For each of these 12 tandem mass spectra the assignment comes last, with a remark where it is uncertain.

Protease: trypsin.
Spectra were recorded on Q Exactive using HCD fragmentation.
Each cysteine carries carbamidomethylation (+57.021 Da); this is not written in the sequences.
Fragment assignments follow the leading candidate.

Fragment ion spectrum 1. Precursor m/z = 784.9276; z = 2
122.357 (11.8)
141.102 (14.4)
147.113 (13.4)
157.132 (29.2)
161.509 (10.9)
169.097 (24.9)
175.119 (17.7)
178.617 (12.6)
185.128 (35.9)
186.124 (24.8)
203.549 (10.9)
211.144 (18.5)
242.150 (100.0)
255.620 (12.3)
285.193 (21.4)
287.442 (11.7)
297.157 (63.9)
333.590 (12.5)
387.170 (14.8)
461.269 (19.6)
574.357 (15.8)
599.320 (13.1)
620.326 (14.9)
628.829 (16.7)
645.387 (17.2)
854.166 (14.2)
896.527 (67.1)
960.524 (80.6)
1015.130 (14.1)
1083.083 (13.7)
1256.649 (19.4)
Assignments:
- 242.15: b3
- 960.52: y10
- 297.16: int PAQ
- 185.13: b2
- 157.13: a2
- 169.10: int AP
- 461.27: y5
- 1256.65: y13
- 645.39: y7
- 628.83: y13++
- 574.36: y6
- 620.33: y13-NH3++
- 387.17: int PM(+15.99)AA
- 141.10: int AP-CO
- 147.11: y1
- 599.32: int PM(+15.99)AAIV
First choice: ALGAPAQPM(+15.99)AAIVAGSK (secure)
Calculated monoisotopic mass: 1567.8392 Da; Backbone bonds with an ion: 8 of 16; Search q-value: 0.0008

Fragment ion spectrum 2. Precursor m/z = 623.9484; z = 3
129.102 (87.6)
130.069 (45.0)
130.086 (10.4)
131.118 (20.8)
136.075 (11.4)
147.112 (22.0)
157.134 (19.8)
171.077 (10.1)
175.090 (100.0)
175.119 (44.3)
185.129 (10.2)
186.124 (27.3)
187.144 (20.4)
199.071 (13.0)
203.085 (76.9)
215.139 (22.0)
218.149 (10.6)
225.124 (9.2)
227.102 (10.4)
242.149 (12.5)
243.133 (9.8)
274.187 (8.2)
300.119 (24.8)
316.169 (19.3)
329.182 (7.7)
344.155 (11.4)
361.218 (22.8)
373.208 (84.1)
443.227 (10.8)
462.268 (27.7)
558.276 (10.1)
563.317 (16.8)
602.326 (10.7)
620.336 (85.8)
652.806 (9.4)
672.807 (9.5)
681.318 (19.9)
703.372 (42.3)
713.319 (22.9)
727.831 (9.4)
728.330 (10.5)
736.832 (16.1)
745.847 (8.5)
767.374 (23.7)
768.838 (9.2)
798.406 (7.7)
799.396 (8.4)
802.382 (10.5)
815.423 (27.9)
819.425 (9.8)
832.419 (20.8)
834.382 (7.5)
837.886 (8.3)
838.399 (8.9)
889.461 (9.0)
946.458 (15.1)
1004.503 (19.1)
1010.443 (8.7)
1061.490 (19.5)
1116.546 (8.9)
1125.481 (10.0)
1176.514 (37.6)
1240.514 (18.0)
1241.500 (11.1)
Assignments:
- 175.09: a2
- 620.34: y6
- 203.09: b2
- 175.12: y1
- 703.37: y7-CH4SO
- 1176.51: y11-CH4SO
- 462.27: y4
- 767.37: y7
- 713.32: y13++
- 361.22: y3
- 832.42: y8-CH4SO
- 681.32: y13-CH4SO++
- 1061.49: y10-CH4SO
- 316.17: b3
- 1240.51: y11
- 563.32: y5
- 946.46: y9-CH4SO
- 602.33: y6-H2O
- 728.33: b7-NH3
- 802.38: y15-CH4SO++
- 1125.48: y10
- 768.84: y14-H2O++
- 274.19: y2
- 834.38: y15++
First choice: MALEGKDDNEM(+15.99)GTTSVR (secure)
Calculated monoisotopic mass: 1868.8244 Da; Backbone bonds with an ion: 12 of 16; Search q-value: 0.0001

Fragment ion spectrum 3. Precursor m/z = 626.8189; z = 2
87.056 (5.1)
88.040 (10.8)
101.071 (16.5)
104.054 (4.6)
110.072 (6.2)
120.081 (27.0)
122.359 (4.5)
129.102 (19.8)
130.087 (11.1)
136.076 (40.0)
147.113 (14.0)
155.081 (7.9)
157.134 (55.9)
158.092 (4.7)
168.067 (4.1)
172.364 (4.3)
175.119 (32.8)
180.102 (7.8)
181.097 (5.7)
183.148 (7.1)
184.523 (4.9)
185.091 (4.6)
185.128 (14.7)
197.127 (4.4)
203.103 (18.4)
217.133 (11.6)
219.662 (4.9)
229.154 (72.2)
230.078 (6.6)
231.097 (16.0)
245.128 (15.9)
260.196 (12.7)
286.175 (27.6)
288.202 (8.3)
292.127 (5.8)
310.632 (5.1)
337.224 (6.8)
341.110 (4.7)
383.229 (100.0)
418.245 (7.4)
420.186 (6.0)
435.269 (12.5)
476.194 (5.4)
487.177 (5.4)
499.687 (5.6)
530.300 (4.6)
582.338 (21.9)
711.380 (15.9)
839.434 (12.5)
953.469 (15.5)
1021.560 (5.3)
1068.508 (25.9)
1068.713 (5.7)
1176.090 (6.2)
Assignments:
- 157.13: a2
- 175.12: y1
- 120.08: imm F
- 1068.51: y8
- 582.34: y4
- 101.07: imm Q
- 711.38: y5
- 185.13: b2
- 839.43: y6
- 435.27: y3
- 88.04: imm D
- 288.20: y2
- 418.25: y3-NH3
- 487.18: int DNQE
- 87.06: imm N
- 158.09: y1-NH3
First choice: ALDNQEFFIR (secure)
Calculated monoisotopic mass: 1251.6248 Da; Backbone bonds with an ion: 7 of 9; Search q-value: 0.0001

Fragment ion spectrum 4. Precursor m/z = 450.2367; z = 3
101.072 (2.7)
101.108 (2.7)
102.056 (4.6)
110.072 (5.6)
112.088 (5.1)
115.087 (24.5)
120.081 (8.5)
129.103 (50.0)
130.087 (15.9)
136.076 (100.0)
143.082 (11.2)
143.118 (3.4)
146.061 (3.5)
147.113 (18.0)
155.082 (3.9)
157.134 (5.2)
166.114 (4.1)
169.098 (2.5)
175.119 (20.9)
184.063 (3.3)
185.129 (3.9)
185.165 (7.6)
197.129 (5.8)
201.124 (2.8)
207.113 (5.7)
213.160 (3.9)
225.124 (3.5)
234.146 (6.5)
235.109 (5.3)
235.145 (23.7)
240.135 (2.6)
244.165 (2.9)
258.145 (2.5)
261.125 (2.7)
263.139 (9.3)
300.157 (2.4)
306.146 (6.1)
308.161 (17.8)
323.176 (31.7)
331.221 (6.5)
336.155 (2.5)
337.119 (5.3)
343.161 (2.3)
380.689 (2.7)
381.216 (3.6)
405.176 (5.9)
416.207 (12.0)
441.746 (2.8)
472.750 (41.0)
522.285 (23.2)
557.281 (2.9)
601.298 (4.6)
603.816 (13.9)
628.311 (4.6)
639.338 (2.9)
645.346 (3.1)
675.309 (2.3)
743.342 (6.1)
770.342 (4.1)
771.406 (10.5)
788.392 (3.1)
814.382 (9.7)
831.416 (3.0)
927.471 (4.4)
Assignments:
- 136.08: imm Y
- 472.75: y8++
- 323.18: y5++
- 115.09: a2
- 235.15: int YV-CO
- 522.29: y9++
- 175.12: y1
- 603.82: y10++
- 416.21: y7++
- 143.08: b2
- 814.38: y7-NH3
- 263.14: int YV
- 185.17: int VL-CO
- 331.22: y2
- 306.15: b3
- 743.34: y6-NH3
- 207.11: int AY-CO
- 235.11: int AY
- 157.13: int LA-CO
- 112.09: imm R-NH3
- 628.31: y5-NH3
- 102.06: imm E
- 927.47: y8-NH3
- 166.11: y2++
- 213.16: int VL
- 185.13: int LA
- 645.35: y5
- 831.42: y7
- 639.34: y11++
- 557.28: y4-NH3
- 380.69: y6++
- 300.16: int LAD
First choice: AAYVLADANERR (secure)
Calculated monoisotopic mass: 1347.6895 Da; Backbone bonds with an ion: 9 of 11; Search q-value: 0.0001

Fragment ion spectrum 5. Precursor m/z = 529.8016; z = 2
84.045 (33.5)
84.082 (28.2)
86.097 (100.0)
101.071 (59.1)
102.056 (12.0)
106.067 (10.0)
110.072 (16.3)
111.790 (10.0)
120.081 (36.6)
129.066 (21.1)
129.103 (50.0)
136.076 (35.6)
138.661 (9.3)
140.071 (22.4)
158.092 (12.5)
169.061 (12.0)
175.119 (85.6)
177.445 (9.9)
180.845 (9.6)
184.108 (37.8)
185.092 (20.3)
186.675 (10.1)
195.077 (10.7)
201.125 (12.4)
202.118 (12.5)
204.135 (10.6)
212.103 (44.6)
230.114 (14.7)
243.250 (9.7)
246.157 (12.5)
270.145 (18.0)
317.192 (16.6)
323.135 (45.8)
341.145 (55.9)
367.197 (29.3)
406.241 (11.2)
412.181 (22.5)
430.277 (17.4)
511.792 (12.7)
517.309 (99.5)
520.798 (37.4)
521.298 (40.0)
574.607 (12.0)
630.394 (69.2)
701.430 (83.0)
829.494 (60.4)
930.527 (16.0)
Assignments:
- 86.10: imm L/I
- 517.31: y5
- 175.12: y1
- 701.43: y7
- 630.39: y6
- 829.49: y8
- 101.07: a1
- 341.15: b3-NH3
- 212.10: b2-H2O
- 521.30: precursor-H2O++ isotope
- 520.80: precursor-H2O++
- 84.05: imm Q-NH3
- 412.18: b4-NH3
- 430.28: y4
- 317.19: y3
- 930.53: y9
- 230.11: b2
- 246.16: y2
- 158.09: y1-NH3
- 202.12: a2
- 201.13: int LS
- 406.24: y8-H2O++
First choice: QTQALSLAAR (secure)
Calculated monoisotopic mass: 1057.5880 Da; Backbone bonds with an ion: 9 of 9; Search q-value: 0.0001

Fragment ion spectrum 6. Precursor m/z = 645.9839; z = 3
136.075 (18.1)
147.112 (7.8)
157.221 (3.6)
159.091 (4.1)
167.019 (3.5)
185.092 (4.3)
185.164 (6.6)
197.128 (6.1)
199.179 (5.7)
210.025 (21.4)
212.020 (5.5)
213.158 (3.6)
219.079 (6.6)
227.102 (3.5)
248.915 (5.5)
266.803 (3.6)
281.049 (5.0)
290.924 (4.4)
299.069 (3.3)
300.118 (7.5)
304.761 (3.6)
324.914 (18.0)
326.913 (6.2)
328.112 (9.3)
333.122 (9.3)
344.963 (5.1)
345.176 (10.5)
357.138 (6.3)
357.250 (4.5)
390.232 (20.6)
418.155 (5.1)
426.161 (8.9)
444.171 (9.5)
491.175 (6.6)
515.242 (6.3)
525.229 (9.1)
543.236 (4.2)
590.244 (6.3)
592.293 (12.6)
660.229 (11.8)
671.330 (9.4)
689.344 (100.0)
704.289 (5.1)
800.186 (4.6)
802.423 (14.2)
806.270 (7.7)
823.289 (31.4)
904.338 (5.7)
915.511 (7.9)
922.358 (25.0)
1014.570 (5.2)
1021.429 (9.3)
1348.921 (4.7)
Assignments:
- 689.34: y7
- 823.29: b7
- 922.36: b8
- 390.23: y4
- 136.08: imm Y
- 802.42: y8
- 592.29: y6
- 660.23: b6
- 345.18: y7++
- 444.17: int PSDGS
- 671.33: y7-H2O
- 333.12: b3
- 1021.43: b9
- 328.11: int PDD
- 915.51: y9
- 147.11: y1
- 806.27: b7-NH3
- 300.12: int PSD
- 185.16: int VL-CO
- 491.18: int PDDY
- 219.08: b2
- 590.24: int PDDYV
- 357.14: int PSDG
- 904.34: b8-H2O
- 1014.57: y10
- 185.09: int PS
- 543.24: int PSDGSV
- 213.16: int VL
First choice: M(+15.99)ANPDDYVVLIPSDGSVK (secure)
Calculated monoisotopic mass: 1934.9295 Da; Backbone bonds with an ion: 11 of 17; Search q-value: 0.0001

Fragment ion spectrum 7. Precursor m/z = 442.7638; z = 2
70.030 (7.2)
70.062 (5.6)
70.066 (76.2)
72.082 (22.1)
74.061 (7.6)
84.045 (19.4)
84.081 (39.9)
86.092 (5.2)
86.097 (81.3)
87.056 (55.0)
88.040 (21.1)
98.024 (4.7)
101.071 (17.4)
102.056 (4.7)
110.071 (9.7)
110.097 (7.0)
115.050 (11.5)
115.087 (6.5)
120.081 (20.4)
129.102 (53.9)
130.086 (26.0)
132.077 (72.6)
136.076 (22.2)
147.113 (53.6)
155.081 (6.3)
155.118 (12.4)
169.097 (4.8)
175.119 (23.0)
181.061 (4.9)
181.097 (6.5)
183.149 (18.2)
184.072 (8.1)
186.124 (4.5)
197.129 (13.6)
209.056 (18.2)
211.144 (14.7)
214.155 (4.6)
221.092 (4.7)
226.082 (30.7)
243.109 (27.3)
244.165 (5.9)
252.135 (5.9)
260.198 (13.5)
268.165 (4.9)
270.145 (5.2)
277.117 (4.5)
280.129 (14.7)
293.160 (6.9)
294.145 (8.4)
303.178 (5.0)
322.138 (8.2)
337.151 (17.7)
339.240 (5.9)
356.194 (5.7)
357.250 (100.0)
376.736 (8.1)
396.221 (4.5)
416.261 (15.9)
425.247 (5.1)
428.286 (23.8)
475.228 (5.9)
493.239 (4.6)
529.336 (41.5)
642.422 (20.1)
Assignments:
- 357.25: y3
- 86.10: imm L/I
- 70.07: imm P
- 87.06: a1
- 129.10: y1-H2O
- 147.11: y1
- 529.34: y5
- 84.08: imm K-NH3
- 226.08: b2-NH3
- 243.11: b2
- 130.09: y1-NH3
- 428.29: y4
- 642.42: y6
- 84.05: imm Q-NH3
- 183.15: int PL-CO
- 101.07: imm Q
- 211.14: int PL
- 260.20: y2
- 376.74: y7-H2O++
- 74.06: imm T
- 252.14: int TAP-H2O
- 339.24: y3-H2O
- 356.19: b3
- 270.15: int TAP
- 169.10: int AP
First choice: NQLTAPLK (secure)
Calculated monoisotopic mass: 883.5127 Da; Backbone bonds with an ion: 6 of 7; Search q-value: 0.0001

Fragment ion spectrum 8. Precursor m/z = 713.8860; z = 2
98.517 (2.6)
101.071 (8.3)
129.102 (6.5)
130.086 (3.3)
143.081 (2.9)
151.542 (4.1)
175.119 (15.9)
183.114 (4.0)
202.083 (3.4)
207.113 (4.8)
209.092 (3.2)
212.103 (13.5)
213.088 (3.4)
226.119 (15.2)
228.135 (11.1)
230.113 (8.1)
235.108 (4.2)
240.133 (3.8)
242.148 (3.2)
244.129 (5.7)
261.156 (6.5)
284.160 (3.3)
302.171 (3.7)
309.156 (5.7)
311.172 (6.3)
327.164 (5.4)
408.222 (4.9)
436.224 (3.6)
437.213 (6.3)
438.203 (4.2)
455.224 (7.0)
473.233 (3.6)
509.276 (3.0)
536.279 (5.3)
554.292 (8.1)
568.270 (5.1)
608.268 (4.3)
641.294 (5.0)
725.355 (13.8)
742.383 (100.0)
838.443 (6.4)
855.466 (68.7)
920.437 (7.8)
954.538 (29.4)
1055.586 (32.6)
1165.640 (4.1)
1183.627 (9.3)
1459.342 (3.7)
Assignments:
- 742.38: y6
- 855.47: y7
- 1055.59: y9
- 954.54: y8
- 175.12: y1
- 226.12: b3-H2O
- 725.36: y6-NH3
- 212.10: int QT-H2O
- 228.14: int VQ
- 1183.63: y10
- 101.07: imm Q
- 554.29: b6-H2O
- 230.11: int QT
- 455.22: b5-H2O
- 838.44: y7-NH3
- 244.13: b3
- 568.27: int PLNNE
- 1165.64: y10-H2O
- 473.23: b5
First choice: GSVQTVLPLNNER (secure)
Calculated monoisotopic mass: 1425.7576 Da; Backbone bonds with an ion: 6 of 12; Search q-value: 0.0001

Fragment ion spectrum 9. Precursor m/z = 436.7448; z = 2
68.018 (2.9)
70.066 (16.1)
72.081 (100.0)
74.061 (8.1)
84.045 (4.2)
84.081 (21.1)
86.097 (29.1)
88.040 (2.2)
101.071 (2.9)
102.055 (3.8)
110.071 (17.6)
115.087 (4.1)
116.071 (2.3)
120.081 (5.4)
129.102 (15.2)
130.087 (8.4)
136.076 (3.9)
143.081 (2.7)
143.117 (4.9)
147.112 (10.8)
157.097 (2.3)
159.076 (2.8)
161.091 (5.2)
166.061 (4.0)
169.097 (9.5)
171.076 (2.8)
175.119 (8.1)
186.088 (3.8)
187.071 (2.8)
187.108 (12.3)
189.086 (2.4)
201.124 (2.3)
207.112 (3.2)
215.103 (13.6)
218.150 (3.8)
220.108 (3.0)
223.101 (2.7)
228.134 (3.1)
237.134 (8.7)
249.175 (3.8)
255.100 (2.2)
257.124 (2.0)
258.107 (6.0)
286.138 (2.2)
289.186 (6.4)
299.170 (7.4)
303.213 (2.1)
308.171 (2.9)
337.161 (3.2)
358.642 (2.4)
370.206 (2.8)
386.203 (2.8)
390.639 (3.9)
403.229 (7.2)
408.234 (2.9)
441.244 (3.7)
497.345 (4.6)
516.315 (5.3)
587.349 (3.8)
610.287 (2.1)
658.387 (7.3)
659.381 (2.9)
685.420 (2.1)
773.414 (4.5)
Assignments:
- 72.08: imm V
- 86.10: imm L/I
- 84.08: imm K-NH3
- 129.10: y1-H2O
- 215.10: b2
- 187.11: a2
- 147.11: y1
- 130.09: y1-NH3
- 299.17: int ALN
- 658.39: y7
- 403.23: y4
- 289.19: y3
- 258.11: int DAA
- 516.32: y5
- 773.41: y8
- 115.09: int AA-CO
- 186.09: int NA
- 587.35: y6
- 218.15: y2
- 228.13: int LN
- 386.20: y4-NH3
- 159.08: int DA-CO
- 187.07: int DA
- 370.21: int AALN
- 143.08: int AA
- 201.12: y2-NH3
- 286.14: b3
- 88.04: imm D
- 257.12: int NAA
First choice: VDAALNAAK (secure)
Calculated monoisotopic mass: 871.4763 Da; Backbone bonds with an ion: 8 of 8; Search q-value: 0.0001

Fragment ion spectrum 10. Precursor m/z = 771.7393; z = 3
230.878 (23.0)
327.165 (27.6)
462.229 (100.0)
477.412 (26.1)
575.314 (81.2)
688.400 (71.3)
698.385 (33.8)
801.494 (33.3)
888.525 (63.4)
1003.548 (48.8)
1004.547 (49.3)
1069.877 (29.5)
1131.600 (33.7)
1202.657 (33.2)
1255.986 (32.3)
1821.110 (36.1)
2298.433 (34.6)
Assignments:
- 462.23: y4
- 575.31: y5
- 688.40: y6
- 888.53: y8
- 1004.55: y9 isotope
- 1003.55: y9
- 698.39: b8
- 1131.60: y11
- 801.49: y7
- 1202.66: y12
- 327.17: int PTAG
First choice: SGGVNLAVGSAPTAGADSLLIGTER (probable)
Calculated monoisotopic mass: 2312.1972 Da; Backbone bonds with an ion: 9 of 24; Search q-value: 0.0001

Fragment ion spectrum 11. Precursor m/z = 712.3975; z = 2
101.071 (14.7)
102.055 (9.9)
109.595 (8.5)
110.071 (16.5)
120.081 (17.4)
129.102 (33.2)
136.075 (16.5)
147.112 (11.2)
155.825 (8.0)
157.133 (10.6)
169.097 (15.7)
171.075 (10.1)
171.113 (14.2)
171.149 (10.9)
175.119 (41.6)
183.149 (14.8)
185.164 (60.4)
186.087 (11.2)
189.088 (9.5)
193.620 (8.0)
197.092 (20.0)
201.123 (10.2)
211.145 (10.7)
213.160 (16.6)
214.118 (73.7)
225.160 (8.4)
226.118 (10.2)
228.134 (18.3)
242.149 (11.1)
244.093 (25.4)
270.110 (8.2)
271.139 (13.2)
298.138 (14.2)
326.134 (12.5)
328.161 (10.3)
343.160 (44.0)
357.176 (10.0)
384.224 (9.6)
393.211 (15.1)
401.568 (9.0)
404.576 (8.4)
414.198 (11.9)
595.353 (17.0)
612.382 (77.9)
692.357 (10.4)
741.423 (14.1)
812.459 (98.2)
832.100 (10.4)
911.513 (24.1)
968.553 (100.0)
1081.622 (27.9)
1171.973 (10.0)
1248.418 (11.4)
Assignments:
- 968.55: y9
- 812.46: y7
- 612.38: y5
- 214.12: b2
- 185.16: int IV-CO
- 343.16: b3
- 175.12: y1
- 1081.62: y10
- 244.09: int NE
- 197.09: b2-NH3
- 228.13: int VQ
- 595.35: y5-NH3
- 213.16: int IV
- 183.15: int PI-CO
- 101.07: imm Q
- 298.14: int AEP
- 171.11: int LG
- 741.42: y6
- 326.13: b3-NH3
- 414.20: int NELG
- 211.15: int PI
- 357.18: int NEL
- 102.06: imm E
First choice: VNELGVAEPIVQR (favoured); else VNELGVAEPLVQR (outside chance)
Mass alone cannot separate the I and L versions.

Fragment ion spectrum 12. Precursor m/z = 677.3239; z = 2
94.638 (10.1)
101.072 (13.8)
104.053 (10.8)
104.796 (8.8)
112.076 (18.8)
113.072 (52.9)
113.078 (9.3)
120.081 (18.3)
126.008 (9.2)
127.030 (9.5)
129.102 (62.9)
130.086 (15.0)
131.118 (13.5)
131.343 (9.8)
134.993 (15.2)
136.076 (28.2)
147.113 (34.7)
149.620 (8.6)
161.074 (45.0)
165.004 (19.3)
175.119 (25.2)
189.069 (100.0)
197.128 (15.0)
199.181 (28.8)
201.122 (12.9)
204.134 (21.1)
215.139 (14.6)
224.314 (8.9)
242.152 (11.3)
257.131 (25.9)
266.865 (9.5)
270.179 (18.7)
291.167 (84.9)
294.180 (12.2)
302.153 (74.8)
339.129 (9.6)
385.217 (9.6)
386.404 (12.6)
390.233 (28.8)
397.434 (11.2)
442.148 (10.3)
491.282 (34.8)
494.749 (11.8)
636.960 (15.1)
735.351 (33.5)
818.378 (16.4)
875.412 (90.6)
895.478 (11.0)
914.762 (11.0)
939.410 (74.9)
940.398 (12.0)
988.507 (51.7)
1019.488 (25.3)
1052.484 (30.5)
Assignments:
- 189.07: b2
- 875.41: y9-CH4SO
- 291.17: y3
- 939.41: y9
- 302.15: b3
- 129.10: y1-H2O
- 161.07: a2
- 491.28: y5
- 147.11: y1
- 735.35: y7
- 1052.48: y10
- 390.23: y4
- 204.13: y2
- 130.09: y1-NH3
- 201.12: int TV
- 104.05: imm M
First choice: GMILGM(+15.99)EDTVSGK (secure)
Calculated monoisotopic mass: 1352.6316 Da; Backbone bonds with an ion: 9 of 12; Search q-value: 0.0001